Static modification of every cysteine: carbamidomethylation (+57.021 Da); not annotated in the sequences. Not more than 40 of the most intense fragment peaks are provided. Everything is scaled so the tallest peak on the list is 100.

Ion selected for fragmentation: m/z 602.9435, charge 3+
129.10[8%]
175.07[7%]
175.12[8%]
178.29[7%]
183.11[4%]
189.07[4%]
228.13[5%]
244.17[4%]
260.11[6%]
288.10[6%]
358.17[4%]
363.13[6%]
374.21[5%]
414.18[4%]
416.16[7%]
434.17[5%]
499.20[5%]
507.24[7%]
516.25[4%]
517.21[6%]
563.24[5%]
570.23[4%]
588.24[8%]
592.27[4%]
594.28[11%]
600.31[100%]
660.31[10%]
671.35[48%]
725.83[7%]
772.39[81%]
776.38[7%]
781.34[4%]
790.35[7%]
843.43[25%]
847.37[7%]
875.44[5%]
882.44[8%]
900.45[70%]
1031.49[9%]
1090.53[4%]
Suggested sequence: LNEMNDSQVNEEKEK (probable)
PTMs: none | Monoisotopic mass: 1805.8102 Da | Matched intensity: 14% | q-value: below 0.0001 | Protein match: Zinc finger FYVE domain-containing protein 9 (ZFYVE9, O95405) | Precursor neutral mass: 1805.809 Da | Order not shown by the fragments: N5-D6, S7-Q8, N10-K15
Peak assignments: 129.10 [y1-18], 228.13 [b2], 594.28 [y10-18(2+)], 660.31 [y11(2+)], 725.83 [y12(2+)], 776.38 [y6], 781.34 [y13-18(2+)], 790.35 [y13(2+)], 847.37 [y14(2+)], 875.44 [y7], 1090.53 [y9]

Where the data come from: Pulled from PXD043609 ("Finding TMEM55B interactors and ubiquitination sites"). Derived from Homo sapiens. Sample details: strain: U2OS; material: cells; genotype: overexpression of TMEM55B-GFP; extract: GFP immunoprecipitation, gel bands. Proteins were cut into peptides with trypsin. The fragmentation method was HCD, and the measurements were made on Orbitrap Fusion Lumos.